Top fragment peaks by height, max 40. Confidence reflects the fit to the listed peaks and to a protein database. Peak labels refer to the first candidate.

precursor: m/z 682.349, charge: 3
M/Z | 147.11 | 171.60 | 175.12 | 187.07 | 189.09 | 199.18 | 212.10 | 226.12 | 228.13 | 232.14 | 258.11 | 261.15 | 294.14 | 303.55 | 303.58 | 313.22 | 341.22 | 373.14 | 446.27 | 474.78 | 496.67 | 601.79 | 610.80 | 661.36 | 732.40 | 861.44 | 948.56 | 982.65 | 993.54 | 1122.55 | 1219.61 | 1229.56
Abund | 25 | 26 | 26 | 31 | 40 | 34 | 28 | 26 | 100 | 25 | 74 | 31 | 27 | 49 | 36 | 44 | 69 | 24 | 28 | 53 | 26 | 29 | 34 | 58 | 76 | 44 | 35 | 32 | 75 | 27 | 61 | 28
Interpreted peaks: y1 at 175.12, y2 at 232.14, y4 at 446.27, y6 at 661.36, y7 at 732.40, y8 at 861.44, y10 at 1122.55, y11 at 1219.61, b3 at 228.13, b4 at 341.22, y11-17^2+ at 601.79, a4 at 313.22, int. PN at 212.10
Candidates, best first:
- GGLLLGDEAPNFEANTTIGR [0.99]
Mods: none | Formula: C88H141N25O31 | Intensity explained: 47% | Bond coverage: 10 of 19 | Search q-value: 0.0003 | From protein: Peroxiredoxin-6 (PRDX6, O77834) | Species: Bos taurus | Peptide ends: one end was not made by the enzyme

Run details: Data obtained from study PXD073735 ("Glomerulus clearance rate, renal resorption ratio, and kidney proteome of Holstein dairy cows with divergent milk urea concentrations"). Sample species: Bos taurus. Sample details: strain: German Holstein; material: kidney cortex and medulla; medium: total mixed ration, 15% crude protein. For digestion, trypsin was used. The peptides were measured on Q Exactive HF.